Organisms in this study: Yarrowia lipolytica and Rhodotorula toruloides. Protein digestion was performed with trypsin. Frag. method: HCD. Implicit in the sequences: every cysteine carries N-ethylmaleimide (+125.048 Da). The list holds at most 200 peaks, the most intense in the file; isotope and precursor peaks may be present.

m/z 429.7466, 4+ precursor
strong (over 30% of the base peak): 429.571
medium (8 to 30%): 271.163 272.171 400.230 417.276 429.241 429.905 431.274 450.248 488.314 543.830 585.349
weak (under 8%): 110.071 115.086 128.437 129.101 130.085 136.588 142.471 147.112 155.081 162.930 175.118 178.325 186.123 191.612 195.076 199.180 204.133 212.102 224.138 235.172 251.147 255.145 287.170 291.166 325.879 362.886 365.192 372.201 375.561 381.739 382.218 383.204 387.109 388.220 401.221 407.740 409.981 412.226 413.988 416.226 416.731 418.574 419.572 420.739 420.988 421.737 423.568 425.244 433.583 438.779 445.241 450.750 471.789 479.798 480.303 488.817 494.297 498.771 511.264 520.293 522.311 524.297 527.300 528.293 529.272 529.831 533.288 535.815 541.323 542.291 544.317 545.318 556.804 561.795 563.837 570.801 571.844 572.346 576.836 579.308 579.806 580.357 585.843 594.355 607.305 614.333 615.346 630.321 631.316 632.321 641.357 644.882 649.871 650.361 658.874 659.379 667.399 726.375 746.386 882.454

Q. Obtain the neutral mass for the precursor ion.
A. 1714.957 Da, where the mass equals 4 times (m/z − 1.00728).

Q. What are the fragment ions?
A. y1 +R at 175.118; y2 +P at 272.171; y2 2+ at 136.588; y3 +Q at 400.230; y4 +E at 529.272; y5 +T at 630.321; b7 2+ at 381.739; b9 2+ +VP at 479.798; b10 2+ +Q at 543.830; b10 3+ at 362.886; b11 2+ +T at 594.355; b12 2+ +E at 658.874; y2-NH3 at 255.145; y3-H2O at 382.218; y3-NH3 at 383.204; y4-H2O at 511.264; b11-H2O 2+ at 585.349; b11-NH3 2+ at 585.843; b12-H2O 2+ at 649.871; b12-NH3 2+ at 650.361; p-H2O 4+ at 425.244; b9 2+ M+1 at 480.303; b12 2+ M+1 at 659.379

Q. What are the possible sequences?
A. VPVRRPGVPQTEQPR
Estimated confidence: 0.99
Also possible: none found
Probably mixed in: RRLDMAVGPSGK (3+), giving y1 at 147.112; y2 at 204.133; y3 at 291.166; y4 at 388.220; y5 at 445.241; b4 at 541.323; y7 at 615.346; y8 at 746.386